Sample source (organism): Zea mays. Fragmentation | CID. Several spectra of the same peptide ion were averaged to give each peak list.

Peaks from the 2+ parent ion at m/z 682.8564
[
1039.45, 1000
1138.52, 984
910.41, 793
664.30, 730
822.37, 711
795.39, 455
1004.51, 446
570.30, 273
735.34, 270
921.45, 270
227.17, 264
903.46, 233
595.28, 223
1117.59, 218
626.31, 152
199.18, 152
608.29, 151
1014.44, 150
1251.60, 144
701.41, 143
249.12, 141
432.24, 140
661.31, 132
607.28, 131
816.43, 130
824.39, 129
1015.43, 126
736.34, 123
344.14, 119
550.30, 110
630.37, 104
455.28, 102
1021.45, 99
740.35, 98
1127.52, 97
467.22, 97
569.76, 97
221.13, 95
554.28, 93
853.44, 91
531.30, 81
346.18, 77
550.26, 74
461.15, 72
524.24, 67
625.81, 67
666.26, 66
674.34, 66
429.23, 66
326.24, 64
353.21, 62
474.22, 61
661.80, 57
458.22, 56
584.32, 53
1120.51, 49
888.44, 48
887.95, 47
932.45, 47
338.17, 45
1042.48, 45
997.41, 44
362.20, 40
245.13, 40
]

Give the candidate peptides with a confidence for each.
ILVEDISQEYR (confident, 99%)

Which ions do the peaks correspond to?
199.18 a2, 227.17 b2, 326.24 b3, 344.14 internal VED, 455.28 b4, 458.22 internal ISQE, 467.22 y3, 569.76 y9^2, 570.30 b5, 595.28 y4, 626.31 y10^2, 664.30 y5-18, 674.34 parent-17^2, 795.39 y6, 910.41 y7, 1021.45 y8-18, 1039.45 y8, 1120.51 y9-18, 1138.52 y9, 1251.60 y10

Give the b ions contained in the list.
b2, b3, b4 and b5.

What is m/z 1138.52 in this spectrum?
The peak at m/z 1138.52 comes from y9, that is, the last 9 residues (VEDISQEYR), charge 1+.